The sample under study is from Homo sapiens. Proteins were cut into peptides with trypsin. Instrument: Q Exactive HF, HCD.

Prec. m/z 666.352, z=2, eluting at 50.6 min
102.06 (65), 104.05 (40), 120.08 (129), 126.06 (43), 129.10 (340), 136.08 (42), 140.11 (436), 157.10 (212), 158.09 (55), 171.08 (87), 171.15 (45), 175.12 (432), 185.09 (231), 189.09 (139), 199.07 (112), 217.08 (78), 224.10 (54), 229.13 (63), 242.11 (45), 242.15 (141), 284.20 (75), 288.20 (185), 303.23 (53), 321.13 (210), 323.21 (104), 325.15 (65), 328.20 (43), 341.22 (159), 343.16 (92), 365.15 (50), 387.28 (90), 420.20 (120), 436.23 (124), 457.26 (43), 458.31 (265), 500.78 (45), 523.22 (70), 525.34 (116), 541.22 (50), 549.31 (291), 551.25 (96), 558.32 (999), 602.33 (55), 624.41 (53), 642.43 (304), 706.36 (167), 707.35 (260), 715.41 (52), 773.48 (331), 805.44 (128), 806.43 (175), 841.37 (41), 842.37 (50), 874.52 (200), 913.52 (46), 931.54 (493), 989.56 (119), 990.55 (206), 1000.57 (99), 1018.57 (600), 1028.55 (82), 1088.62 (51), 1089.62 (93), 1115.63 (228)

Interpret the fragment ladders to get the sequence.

The neutral mass is 1330.689 Da for the 2+ precursor at m/z 666.352.

y series read C-terminus first; origin at water plus a proton (19.018):
y1 175.12: +156.10 = R
y2 288.20: +113.08 = L/I
y3 387.28: +99.08 = V
y4 458.31: +71.03 = A
y? 642.43: +184.12 = a gap consistent with A + L/I
y? 773.48: +131.05 = M
y? 874.52: +101.04 = T
y? 931.54: +57.02 = G
y? 1018.57: +87.03 = S
y? 1115.63: +97.06 = P
Final y -> MH+: 216.07 = a gap consistent with D + T, or E + S

Partial sequence: (216.07 Da)PSGTM(184.12 Da)AVLR. L stands for leucine or isoleucine, which have the same mass.

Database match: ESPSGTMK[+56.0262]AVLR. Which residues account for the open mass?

ES accounts for the 216.07 gap (calc. 216.075).
K[+56.0262] accounts for the 184.12 gap (calc. 184.121).
Peptide mass: 1330.691 Da (calculated).

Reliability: high
Assigned peaks:
  102.06 a1
  104.05 imm(M)
  157.10 internal SP-CO
  158.09 y1-NH3
  175.12 y1
  185.09 internal SP
  189.09 a2
  199.07 b2-H2O
  217.08 b2
  224.10 internal PSG-H2O
  242.11 internal PSG
  284.20 internal AVL
  288.20 y2
  343.16 internal PSGT
  387.28 y3
  457.26 y8-H2O 2+
  458.31 y4
  500.78 y9-H2O 2+
  541.22 b6-H2O
  549.31 y10-H2O 2+
  558.32 y10 2+
  642.43 y5
  773.48 y6
  874.52 y7
  913.52 y8-H2O
  931.54 y8
  1000.57 y9-H2O
  1018.57 y9
  1115.63 y10